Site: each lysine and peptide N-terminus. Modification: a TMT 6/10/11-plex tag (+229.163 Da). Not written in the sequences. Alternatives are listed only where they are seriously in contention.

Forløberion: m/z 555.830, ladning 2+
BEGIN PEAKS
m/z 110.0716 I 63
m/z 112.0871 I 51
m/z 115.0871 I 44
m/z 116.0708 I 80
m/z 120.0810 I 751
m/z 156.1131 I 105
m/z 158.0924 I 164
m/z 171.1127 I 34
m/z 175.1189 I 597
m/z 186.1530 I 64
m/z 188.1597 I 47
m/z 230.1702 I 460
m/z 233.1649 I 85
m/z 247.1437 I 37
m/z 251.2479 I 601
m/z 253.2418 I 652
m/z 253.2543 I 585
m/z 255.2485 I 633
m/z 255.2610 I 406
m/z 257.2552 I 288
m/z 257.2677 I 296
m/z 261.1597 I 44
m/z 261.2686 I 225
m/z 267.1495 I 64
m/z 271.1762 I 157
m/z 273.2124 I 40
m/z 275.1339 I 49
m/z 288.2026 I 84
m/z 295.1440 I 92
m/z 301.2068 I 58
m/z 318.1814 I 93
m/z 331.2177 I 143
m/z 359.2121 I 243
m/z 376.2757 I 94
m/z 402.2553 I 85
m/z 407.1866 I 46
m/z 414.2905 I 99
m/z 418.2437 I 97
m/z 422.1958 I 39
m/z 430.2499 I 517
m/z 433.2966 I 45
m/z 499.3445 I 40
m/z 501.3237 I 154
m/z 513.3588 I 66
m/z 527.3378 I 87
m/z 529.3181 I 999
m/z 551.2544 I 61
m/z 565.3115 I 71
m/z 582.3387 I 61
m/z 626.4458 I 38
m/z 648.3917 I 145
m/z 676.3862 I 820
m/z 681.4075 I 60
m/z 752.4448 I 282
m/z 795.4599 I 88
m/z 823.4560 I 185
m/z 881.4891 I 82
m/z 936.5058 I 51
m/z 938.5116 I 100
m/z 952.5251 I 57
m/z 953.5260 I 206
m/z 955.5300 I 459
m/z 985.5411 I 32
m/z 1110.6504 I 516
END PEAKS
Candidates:
1. EAVFFLR [almost certain, 99%]
Chemical formula: C51[13C]4H84N11[15N]O12
Theoretical neutral mass: 1109.6436 Da
Matched intensity: 55%
Bond coverage: 6 of 6
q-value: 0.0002
Order not fixed by the main ion series: none
Identified fragments: imm R-17 (112.0871) | imm F (120.0810) | y_1-17 (158.0924) | int(AV) (171.1127) | y_1 (175.1189) | tag ion (230.1702) | int(FL-28) (233.1649) | int(VF) (247.1437) | int(FL) (261.1597) | int(FF-28) (267.1495) | y_2-17 (271.1762) | y_2 (288.2026) | int(FF) (295.1440) | int(AVF) (318.1814) | a_1 (331.2177) | b_1 (359.2121) | a_2 (402.2553) | y_3-17 (418.2437) | b_2 (430.2499) | a_3 (501.3237) | b_3 (529.3181) | y_4-17 (565.3115) | y_4 (582.3387) | a_4 (648.3917) | b_4 (676.3862) | y_5 (681.4075) | y_6 (752.4448) | a_5 (795.4599) | b_5 (823.4560) | precursor (1110.6504)

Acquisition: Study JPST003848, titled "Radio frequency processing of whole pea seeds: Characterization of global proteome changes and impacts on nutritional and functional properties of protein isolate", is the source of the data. Source organism: Lathyrus oleraceus subsp. oleraceus. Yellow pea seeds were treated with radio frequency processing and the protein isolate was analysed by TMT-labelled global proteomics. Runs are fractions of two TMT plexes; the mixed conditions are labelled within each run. Conditions of this sample: material: seed protein isolate. Proteolytic enzyme: trypsin. Spectra from Q Exactive.